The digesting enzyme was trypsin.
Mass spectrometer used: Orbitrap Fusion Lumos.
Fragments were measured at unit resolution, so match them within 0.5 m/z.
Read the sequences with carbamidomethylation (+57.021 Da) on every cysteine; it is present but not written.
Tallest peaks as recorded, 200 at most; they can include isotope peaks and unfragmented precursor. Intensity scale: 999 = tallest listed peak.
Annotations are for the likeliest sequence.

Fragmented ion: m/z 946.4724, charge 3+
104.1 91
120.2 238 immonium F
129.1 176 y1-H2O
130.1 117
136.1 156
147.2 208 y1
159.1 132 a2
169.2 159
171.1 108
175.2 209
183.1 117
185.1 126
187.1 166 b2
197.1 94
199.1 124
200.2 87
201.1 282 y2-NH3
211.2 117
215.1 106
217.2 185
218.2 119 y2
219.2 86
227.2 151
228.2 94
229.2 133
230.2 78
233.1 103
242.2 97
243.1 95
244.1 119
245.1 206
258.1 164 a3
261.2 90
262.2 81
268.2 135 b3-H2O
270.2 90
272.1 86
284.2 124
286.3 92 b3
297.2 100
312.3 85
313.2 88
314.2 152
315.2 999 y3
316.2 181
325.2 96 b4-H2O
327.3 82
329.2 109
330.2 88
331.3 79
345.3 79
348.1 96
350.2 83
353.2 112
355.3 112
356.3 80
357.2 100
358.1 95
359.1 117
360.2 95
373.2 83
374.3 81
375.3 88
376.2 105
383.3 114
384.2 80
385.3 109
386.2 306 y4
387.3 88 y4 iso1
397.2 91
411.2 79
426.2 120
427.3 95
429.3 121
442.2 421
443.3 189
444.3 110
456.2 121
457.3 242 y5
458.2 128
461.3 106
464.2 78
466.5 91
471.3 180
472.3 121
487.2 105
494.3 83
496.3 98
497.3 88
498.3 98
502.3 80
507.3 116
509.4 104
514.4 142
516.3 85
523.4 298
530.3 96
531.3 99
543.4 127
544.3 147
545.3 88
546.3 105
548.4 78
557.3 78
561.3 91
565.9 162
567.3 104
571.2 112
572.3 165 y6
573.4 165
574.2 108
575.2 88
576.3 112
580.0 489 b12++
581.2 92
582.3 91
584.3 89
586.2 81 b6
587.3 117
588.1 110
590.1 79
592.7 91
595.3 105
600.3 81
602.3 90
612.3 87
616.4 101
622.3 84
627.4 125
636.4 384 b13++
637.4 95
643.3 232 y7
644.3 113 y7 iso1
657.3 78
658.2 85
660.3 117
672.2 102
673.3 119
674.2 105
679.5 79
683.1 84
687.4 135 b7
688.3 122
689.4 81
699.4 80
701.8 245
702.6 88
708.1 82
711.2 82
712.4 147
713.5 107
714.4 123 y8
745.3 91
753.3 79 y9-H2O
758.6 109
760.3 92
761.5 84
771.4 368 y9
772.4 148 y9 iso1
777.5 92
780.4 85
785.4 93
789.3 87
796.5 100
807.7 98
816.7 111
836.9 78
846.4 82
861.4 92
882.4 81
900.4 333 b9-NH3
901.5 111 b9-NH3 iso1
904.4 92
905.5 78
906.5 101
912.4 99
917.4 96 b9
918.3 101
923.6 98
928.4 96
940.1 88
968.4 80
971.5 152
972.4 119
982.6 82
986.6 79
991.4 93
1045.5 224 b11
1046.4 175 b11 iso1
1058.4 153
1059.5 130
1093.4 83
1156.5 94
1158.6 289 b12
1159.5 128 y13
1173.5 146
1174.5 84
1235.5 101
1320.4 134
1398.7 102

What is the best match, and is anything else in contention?
  VSVGDKTETGALIM(+15.99)IFDSADGAADAAPAK, 90%